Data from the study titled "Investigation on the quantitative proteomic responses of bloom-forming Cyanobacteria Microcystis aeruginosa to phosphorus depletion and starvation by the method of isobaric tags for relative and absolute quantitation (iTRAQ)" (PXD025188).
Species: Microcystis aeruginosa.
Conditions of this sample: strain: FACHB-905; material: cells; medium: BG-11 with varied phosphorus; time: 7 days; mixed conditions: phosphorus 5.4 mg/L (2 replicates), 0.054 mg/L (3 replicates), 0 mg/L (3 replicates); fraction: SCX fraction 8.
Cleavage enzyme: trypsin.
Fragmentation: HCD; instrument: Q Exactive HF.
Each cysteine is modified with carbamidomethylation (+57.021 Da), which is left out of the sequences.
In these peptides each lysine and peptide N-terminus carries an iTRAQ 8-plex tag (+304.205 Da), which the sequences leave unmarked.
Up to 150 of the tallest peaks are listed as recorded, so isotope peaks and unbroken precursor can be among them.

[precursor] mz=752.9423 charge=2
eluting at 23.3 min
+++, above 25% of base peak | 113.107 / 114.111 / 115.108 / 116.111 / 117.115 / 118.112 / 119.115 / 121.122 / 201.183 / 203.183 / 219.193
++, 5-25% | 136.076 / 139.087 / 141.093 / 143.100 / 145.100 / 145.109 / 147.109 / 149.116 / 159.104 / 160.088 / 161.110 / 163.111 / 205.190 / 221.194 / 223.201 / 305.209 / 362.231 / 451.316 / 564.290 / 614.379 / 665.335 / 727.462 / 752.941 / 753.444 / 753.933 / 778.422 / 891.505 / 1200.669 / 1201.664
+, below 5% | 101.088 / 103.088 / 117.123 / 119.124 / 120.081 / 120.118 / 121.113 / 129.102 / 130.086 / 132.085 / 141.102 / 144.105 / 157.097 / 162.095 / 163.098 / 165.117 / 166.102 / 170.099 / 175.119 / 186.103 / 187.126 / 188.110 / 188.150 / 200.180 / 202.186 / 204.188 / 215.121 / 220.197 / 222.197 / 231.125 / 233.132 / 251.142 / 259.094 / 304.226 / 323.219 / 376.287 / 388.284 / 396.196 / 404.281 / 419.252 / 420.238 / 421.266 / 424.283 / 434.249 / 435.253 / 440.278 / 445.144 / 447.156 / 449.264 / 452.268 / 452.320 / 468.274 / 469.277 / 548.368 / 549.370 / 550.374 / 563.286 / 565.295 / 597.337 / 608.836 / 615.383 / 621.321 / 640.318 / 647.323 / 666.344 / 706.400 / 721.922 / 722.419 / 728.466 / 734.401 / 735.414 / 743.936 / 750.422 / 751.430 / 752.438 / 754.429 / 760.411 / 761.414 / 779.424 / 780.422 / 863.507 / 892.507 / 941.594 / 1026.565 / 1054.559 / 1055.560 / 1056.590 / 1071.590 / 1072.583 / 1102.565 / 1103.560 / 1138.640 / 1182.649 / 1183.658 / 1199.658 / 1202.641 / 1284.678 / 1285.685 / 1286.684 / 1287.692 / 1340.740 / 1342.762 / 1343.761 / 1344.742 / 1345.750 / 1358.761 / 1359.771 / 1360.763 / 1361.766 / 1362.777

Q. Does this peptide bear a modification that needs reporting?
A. Modifications to report: none.

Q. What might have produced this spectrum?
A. GSDTILYK, probability 0.99

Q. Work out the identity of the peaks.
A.
- 451.316: y1
- 614.379: y2
- 727.462: y3
- 941.594: y5
- 362.231: b1
- 449.264: b2
- 564.290: b3
- 665.335: b4
- 778.422: b5
- 891.505: b6
- 1054.559: b7
- 647.323: b4-H2O
- 760.411: b5-H2O
- 421.266: a2
- 750.422: a5
- 863.507: a6
- 1026.565: a7
- 743.936: prec-H2O^2
- 752.941: prec^2
- 136.076: Imm-Y
- 305.209: intact tag
- 113.107: reporter ion
- 114.111: reporter ion
- 115.108: reporter ion
- 116.111: reporter ion
- 117.115: reporter ion
- 118.112: reporter ion
- 119.115: reporter ion
- 120.118: reporter ion
- 121.113: reporter ion
- 121.122: reporter ion
- 452.320: y1 isotope
- 565.295: b3 isotope
- 615.383: y2 isotope
- 666.344: b4 isotope
- 728.466: y3 isotope
- 751.430: a5 isotope
- 753.444: prec^2 isotope
- 761.414: b5-H2O isotope
- 779.424: b5 isotope
- 780.422: b5 2nd isotope
- 892.507: b6 isotope
- 1055.560: b7 isotope